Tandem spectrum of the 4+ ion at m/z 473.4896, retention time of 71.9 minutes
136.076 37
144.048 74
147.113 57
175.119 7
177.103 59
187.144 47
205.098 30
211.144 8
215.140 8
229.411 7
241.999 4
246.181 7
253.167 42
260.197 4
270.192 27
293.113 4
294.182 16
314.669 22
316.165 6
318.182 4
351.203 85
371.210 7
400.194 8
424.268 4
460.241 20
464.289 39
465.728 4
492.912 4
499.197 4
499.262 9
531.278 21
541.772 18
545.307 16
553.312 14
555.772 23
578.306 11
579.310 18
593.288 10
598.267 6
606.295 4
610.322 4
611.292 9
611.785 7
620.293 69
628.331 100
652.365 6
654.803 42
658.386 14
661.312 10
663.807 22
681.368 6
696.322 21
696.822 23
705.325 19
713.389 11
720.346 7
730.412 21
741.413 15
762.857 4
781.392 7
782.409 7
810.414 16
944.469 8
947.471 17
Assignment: IRPGEQEHYESTIGFK (0.99)
Monoisotopic mass: 1889.9272 Da | Error: +1.1 ppm | Explained intensity: 60% | Bond coverage: 15 of 15 | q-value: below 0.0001 | Protein match: Protein 4.1 (Epb41, P48193) | Protein's organism: Mus musculus | Neutral mass: 1889.929 Da
Interpreted peaks: 136.076 [Imm-Y] | 147.113 [y1] | 175.119 [b3-H2O^2] | 177.103 [internal GF-CO] | 187.144 [internal TI-CO] | 205.098 [internal GF] | 215.140 [internal TI] | 253.167 [b2-NH3] | 270.192 [b2] | 293.113 [internal YE] | 294.182 [y2] | 318.182 [internal IGF] | 351.203 [y3] | 424.268 [b4] | 464.289 [y4] | 465.728 [b8-NH3^2] | 553.312 [b5] | 555.772 [b9^2] | 593.288 [y15^3] | 611.292 [b10-H2O^2] | 611.785 [b10-NH3^2] | 620.293 [b10^2] | 652.365 [y6] | 654.803 [b11-H2O^2] | 661.312 [y11-NH3^2] | 663.807 [b11^2] | 681.368 [b6] | 705.325 [b12-H2O^2] | 762.857 [y13^2] | 810.414 [b7] | 944.469 [y8] | 947.471 [b8]

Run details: The sample derives from Mus musculus. Conditions of this sample: material: primary hepatocytes; genotype: liver-specific Cluh knockout. Digestion enzyme: trypsin. The instrument in this experiment was Q Exactive; ions were fragmented by HCD.